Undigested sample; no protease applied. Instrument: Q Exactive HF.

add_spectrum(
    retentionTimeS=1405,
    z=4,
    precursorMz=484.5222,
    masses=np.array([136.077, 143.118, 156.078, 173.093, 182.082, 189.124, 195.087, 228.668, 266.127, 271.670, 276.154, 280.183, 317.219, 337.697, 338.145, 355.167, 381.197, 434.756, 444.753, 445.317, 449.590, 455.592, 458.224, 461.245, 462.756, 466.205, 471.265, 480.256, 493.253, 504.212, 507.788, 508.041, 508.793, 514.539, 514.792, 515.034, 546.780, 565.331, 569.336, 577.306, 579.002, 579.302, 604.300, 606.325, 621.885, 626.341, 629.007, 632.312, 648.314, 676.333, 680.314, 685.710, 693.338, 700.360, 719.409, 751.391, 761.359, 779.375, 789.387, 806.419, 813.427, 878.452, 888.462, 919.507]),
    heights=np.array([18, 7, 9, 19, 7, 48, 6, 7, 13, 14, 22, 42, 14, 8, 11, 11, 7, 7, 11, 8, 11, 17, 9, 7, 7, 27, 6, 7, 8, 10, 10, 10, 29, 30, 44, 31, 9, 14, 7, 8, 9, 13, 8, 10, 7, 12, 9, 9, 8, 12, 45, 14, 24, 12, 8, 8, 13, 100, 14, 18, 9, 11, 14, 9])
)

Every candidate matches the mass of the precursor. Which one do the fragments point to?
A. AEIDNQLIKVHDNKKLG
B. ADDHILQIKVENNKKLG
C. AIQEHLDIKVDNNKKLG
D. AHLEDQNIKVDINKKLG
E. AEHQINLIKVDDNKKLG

The peptide is AEHQINLIKVDDNKKLG (E).

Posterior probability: 0.99
Peak assignments:
| m/z | ion |
|---|---|
| 189.124 | y2+ +LG |
| 317.219 | y3+ +K |
| 445.317 | y4+ +K |
| 280.183 | y5++ +N |
| 337.697 | y6++ +D |
| 508.793 | y9++ +KVD |
| 565.331 | y10++ +I |
| 621.885 | y11++ +L |
| 579.002 | y15+++ |
| 338.145 | b3+ +AEH |
| 466.205 | b4+ +Q |
| 693.338 | b6+ +IN |
| 806.419 | b7+ +L |
| 919.507 | b8+ +I |
| 271.670 | y5-NH3++ |
| 789.387 | b7-NH3+ |
| 173.093 | a2+ |
| 458.224 | internal KVDD |
| 493.253 | internal HQIN |